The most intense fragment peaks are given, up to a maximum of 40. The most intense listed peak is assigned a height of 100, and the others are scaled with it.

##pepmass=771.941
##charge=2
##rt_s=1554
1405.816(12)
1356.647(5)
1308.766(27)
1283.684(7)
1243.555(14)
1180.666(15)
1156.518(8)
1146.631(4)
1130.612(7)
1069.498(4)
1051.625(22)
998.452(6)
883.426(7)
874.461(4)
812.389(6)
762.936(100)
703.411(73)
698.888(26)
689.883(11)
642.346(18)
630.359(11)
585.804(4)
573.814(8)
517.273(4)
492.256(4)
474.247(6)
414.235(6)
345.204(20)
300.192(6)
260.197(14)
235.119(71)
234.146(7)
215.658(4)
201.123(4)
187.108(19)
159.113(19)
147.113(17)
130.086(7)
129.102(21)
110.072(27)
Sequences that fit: {"HPKEPREPGAALLK": 0.99}
Modified residues: none
Formula: C69H115N21O19
Calculated monoisotopic mass: 1541.8678 Da
Backbone bonds with an ion: 8 of 13
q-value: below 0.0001
Protein: Zinc finger CCCH domain-containing protein 13 (Zc3h13, E9Q784)
Location: 1568-1581
Observed mass: 1541.867 Da
Labelled peaks: 147.113 = y1 | 260.197 = y2 | 1051.625 = y10 | 1180.666 = y11 | 1308.766 = y12 | 1405.816 = y13 | 703.411 = y13²⁺ | 235.119 = b2 | 492.256 = b4 | 874.461 = b7 | 585.804 = b11²⁺ | 1283.684 = b12 | 642.346 = b12²⁺ | 698.888 = b13²⁺ | 129.102 = y1-H2O | 130.086 = y1-NH3 | 345.204 = b3-H2O | 474.247 = b4-H2O | 689.883 = b13-H2O²⁺ | 762.936 = p-H2O²⁺ | 110.072 = H immonium
Probable co-eluting peptide: SVISSADAHGGPTESK, 2+, precursor 771.87. Ions: 187.108 = b2 | 234.146 = y2 | 300.192 = b3 | 812.389 = y8 | 883.426 = y9 | 998.452 = y10 | 1156.518 = y12 | 1243.555 = y13 | 1356.647 = y14

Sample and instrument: The biological material was derived from Mus musculus. Proteolytic enzyme: trypsin. These are HCD spectra acquired on Q Exactive HF-X.